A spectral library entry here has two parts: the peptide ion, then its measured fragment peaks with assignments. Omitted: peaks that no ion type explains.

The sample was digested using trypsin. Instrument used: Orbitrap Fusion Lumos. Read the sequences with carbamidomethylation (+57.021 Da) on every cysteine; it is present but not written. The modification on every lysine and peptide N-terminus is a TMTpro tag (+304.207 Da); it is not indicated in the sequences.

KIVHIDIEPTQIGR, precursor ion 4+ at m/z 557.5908
438.951 <100.0> <b(6)+++>; 475.338 <82.4> <b(3)++>; 671.383 <65.1> <y(6)>; 543.867 <45.1> <b(4)++>; 425.804 <22.5> <b(2)++>; 657.924 <21.6> <b(6)++>
110.071 <19.5> <immonium H>; 362.914 <18.6> <b(4)+++>; 1028.535 <17.5> <y(9)>; 800.425 <13.1> <y(7)>; 913.507 <12.1> <y(8)>; 574.330 <11.1> <y(5)>
336.195 <8.3> <y(6)++>; 473.282 <7.1> <y(4)>; 369.261 <6.0> <b(1)++>; 345.223 <4.7> <y(3)>; 1141.619 <4.6> <y(10)>; 327.166 <4.3> <int. PTQ>
366.176 <4.2> <int. HID>; 782.413 <4.0> <y(7)-H2O>; 654.360 <3.9> <y(6)-NH3>; 232.139 <3.7> <y(2)>; 600.406 <3.6> <b(5)++>; 519.659 <3.6> <b(8)+++>
309.155 <3.3> <int. PTQ-H2O>; 653.372 <2.9> <y(6)-H2O>; 175.119 <2.7> <y(1)>; 778.986 <2.5> <b(8)++>; 229.118 <2.1> <int. ID>; 714.465 <2.1> <b(7)++>
201.123 <2.0> <int. ID-CO>; 1278.682 <2.0> <y(11)>; 1010.521 <1.9> <y(9)-H2O>; 949.673 <1.6> <b(3)>; 230.113 <1.4> <int. TQ>; 1011.510 <1.3> <y(9)-NH3>
Confidence: near certain

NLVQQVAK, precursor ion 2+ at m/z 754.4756
631.409 <100.0> <b(3)>; 522.357 <86.2> <y(2)>; 532.341 <83.5> <b(2)>; 887.525 <79.9> <b(5)>; 986.593 <74.9> <b(6)>; 419.257 <69.8> <b(1)>
759.468 <67.4> <b(4)>; 451.320 <61.1> <y(1)>; 877.541 <51.5> <y(5)>; 621.425 <45.2> <y(3)>; 749.483 <40.3> <y(4)>; 745.961 <33.9> <prec-NH3++>
1057.633 <33.1> <b(7)>; 976.611 <31.0> <y(6)>; 860.518 <28.2> <y(5)-NH3>; 504.345 <27.8> <a(2)>; 859.530 <24.1> <a(5)>; 305.214 <19.0> <cleaved tag>
603.413 <18.1> <a(3)>; 1089.695 <15.2> <y(7)>; 732.457 <13.1> <y(4)-NH3>; 731.472 <12.5> <y(4)-H2O>; 958.598 <10.8> <a(6)>; 391.262 <6.1> <a(1)>
356.192 <4.5> <int. VQQ>; 870.499 <4.2> <b(5)-NH3>; 969.566 <3.9> <b(6)-NH3>; 469.277 <3.1> <int. LVQQ>; 341.217 <2.9> <int. LVQ>; 614.383 <2.4> <b(3)-NH3>
Confidence: near certain

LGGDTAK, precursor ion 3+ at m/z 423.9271
451.320 <100.0> <y(1)>; 647.368 <62.0> <b(4)>; 522.357 <41.4> <y(2)>; 532.341 <35.5> <b(3)>; 418.299 <30.7> <b(1)>; 475.320 <25.9> <b(2)>
305.214 <17.1> <cleaved tag>; 730.405 <14.9> <b(5)-H2O>; 748.415 <8.7> <b(5)>; 390.304 <7.7> <a(1)>; 230.077 <3.3> <int. GGD>; 504.347 <2.8> <a(3)>
623.404 <2.8> <y(3)>; 720.421 <2.7> <y(4)-H2O>; 261.682 <2.0> <y(2)++>; 360.714 <1.8> <y(4)-H2O++>
Confidence: near certain